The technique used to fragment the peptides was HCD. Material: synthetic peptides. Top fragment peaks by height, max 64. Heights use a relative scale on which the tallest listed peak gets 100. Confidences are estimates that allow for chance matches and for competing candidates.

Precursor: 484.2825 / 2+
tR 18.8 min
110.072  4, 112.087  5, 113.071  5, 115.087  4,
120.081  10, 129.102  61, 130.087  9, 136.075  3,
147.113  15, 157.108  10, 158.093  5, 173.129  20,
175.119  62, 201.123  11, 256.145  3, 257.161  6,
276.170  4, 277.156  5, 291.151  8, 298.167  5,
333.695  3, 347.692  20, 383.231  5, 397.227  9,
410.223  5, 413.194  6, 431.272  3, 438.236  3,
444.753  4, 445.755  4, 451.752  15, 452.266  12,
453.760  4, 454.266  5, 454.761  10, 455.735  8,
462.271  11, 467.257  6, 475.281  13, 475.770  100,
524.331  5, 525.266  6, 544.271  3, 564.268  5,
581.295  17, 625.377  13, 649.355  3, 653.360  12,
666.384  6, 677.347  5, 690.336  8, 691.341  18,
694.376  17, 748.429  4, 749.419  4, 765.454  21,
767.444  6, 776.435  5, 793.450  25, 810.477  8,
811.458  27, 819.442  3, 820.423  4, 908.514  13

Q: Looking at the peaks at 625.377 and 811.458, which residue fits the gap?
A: Observed difference: 186.081. Matching residue: tryptophan (W). Residue mass: 186.079.

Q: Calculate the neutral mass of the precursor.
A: By the relation M = (m/z − 1.00728) × 2, M is 966.550 Da.

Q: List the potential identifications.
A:
1. RWTHLVR [99%]

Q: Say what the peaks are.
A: {"parent-NH3^2": 475.770, "y1": 175.119, "y6": 811.458, "b6": 793.450, "a6": 765.454, "b5^2": 347.692, "b5": 694.376, "b4": 581.295, "parent-H2O^2": 475.281, "y5": 625.377, "y1-H2O": 157.108, "b6^2": 397.227, "b4^2": 291.151, "a5": 666.384, "y2-NH3": 257.161, "imm. R-NH3": 112.087, "y1-NH3": 158.093, "y4": 524.331, "b5-NH3": 677.347, "b4-NH3": 564.268, "imm. H": 110.072}

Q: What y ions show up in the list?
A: y1, y4, y5 and y6.

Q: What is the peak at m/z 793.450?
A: Peak at m/z 793.450, assigned b6: the first 6 residues (RWTHLV), charge 1+.

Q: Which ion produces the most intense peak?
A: The ion parent-NH3^2 gives the peak at m/z 475.770; it corresponds to the whole peptide after loss of ammonia.

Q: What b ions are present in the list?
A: b4, b5 and b6.